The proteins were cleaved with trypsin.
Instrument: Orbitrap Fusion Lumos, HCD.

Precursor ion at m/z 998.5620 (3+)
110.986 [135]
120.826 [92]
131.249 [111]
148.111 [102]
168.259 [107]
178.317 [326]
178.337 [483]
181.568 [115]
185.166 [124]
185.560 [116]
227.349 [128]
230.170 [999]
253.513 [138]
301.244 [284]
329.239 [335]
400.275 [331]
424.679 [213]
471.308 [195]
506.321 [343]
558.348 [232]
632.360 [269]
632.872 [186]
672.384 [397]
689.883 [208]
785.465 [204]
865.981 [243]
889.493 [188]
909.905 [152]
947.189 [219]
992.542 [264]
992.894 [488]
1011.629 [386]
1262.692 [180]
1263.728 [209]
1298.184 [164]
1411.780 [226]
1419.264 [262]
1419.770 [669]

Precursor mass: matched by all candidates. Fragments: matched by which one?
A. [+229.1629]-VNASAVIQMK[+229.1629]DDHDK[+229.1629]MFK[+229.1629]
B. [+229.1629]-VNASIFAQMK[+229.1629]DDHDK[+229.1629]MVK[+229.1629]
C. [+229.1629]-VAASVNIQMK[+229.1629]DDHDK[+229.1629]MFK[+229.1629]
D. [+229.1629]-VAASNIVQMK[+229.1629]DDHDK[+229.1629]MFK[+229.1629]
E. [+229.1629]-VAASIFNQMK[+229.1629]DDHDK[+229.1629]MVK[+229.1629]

Answer: D
Matching the b and y ions to the spectrum gives 8 for A, 1 for B, 10 for C, 12 for D and 4 for E.

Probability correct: 99%
Labelled peaks: {"1011.63": "y4", "506.32": "y4^2", "1263.73": "y6", "632.36": "y6^2", "689.88": "y7^2", "329.24": "b1", "400.28": "b2", "471.31": "b3", "558.35": "b4", "672.38": "b5", "785.47": "b6", "865.98": "b12^2", "301.24": "a1", "992.54": "precursor-H2O^3", "992.89": "precursor-NH3^3", "230.17": "tag ion"}